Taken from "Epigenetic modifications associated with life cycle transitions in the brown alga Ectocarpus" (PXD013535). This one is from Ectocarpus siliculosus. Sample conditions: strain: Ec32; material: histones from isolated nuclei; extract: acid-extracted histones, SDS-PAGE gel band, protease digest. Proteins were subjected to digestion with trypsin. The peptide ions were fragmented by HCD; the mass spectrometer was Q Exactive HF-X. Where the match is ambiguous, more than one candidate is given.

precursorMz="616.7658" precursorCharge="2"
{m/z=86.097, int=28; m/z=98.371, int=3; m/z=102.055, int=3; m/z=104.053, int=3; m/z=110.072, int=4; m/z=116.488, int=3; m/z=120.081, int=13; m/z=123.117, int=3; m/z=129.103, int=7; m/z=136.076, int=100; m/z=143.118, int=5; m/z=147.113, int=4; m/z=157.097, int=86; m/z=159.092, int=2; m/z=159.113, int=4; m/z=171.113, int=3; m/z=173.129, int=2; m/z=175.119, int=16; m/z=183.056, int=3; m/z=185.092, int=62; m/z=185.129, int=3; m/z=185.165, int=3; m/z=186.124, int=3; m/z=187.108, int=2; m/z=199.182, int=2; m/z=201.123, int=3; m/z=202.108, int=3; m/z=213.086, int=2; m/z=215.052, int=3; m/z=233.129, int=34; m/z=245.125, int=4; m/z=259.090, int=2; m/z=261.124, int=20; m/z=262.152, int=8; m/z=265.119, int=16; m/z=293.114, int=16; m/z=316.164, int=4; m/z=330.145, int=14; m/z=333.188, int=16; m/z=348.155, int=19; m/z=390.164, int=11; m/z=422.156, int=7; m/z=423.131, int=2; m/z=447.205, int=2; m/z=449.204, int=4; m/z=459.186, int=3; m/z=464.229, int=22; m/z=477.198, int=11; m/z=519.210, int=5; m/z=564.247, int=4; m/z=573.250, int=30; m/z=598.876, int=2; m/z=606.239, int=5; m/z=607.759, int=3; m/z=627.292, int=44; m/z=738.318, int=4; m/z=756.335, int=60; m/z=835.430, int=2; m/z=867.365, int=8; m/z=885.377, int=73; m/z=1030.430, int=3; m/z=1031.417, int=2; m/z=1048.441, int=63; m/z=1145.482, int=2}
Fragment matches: y1 = 175.12; y2 = 262.15; y3 = 333.19; y4 = 464.23; y5 = 627.29; y6 = 756.34; y7 = 885.38; y8 = 1048.44; y9^2+ = 573.25; b2 = 185.09; b3 = 348.16; b4 = 477.20; b5 = 606.24; y2-NH3 = 245.13; y3-NH3 = 316.16; y4-NH3 = 447.21; y6-H2O = 738.32; y7-H2O = 867.37; y8-H2O = 1030.43; y8-NH3 = 1031.42; y9-H2O^2+ = 564.25; b3-H2O = 330.15; b4-H2O = 459.19; a2 = 157.10; a4 = 449.20; precursor-H2O^2+ = 607.76; internal PY-CO = 233.13; internal PY = 261.12; internal YE-CO = 265.12; internal YE = 293.11; internal PYE = 390.16; internal YEE = 422.16; internal PYEE = 519.21; immonium E = 102.06; immonium M = 104.05; immonium Y = 136.08
Best hit: SPYEEYMASR (confidence 0.99)
Calculated mass: 1231.5179 Da; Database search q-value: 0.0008; Protein: Uncharacterized protein (Esi_0048_0112, D7G2R1); Protein positions: 54-63; Species: Ectocarpus siliculosus; Neutral mass: 1231.517 Da